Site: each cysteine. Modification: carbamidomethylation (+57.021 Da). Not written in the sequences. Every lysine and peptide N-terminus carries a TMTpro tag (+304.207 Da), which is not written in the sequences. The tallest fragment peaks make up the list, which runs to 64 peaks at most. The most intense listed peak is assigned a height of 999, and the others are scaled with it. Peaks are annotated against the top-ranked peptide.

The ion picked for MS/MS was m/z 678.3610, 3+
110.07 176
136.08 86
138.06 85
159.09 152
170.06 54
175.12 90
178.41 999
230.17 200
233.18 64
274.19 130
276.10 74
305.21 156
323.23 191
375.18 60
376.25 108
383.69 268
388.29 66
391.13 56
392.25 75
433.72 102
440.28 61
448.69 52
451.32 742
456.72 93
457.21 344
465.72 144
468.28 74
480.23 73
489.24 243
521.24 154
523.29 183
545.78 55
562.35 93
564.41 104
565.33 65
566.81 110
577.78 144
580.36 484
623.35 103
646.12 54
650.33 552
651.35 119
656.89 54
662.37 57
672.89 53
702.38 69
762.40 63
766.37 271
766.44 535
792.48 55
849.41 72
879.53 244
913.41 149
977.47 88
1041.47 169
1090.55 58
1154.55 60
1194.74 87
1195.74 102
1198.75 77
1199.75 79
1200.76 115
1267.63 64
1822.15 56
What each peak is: {"y1 +K": 451.32, "y2 +E": 580.36, "y3 +W": 766.44, "y4 +L": 879.53, "b1 +A": 376.25, "b2 +M(ox)": 523.29, "b3 +Q": 651.35, "b4 +D": 766.37, "b5 +M(ox)": 913.41, "b6 +Q": 1041.47, "b7 +L": 1154.55, "b8 +L": 1267.63, "y2-H2O": 562.35, "b4-CH4SO": 702.38, "b5-CH4SO": 849.41, "b6-CH4SO": 977.47, "b7-CH4SO": 1090.55, "a3": 623.35, "int. M(ox)QD": 391.13, "imm W": 159.09, "whole tag": 305.21}
Proposed peptide: AM(ox)QDM(ox)QLLWEK (confident)
Molecular formula: C77[13C]14H147N17[15N]4O26S2 | Theoretical neutral mass: 2032.0619 Da | Precursor error: -0.3 ppm | Bond coverage: 10 of 10 | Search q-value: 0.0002 | Source protein: SURP and G-patch domain-containing protein 1 (SUGP1, Q8IWZ8) | Measured neutral mass: 2032.061 Da | Residues whose order the peaks leave open: none

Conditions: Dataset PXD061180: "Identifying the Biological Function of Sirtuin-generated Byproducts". The material is from Homo sapiens. Recorded for this sample: strain: HCT116; material: cell lysate; extract: soluble fraction after 48-58 °C heat gradient; multiplexed treatments: water control, O-acetyl-ADP-ribose, ADP-ribose, nicotinamide, NAD, AMP (1 mM each). Proteolytic enzyme: trypsin. Which instrument and fragmentation? Orbitrap Fusion Lumos and HCD.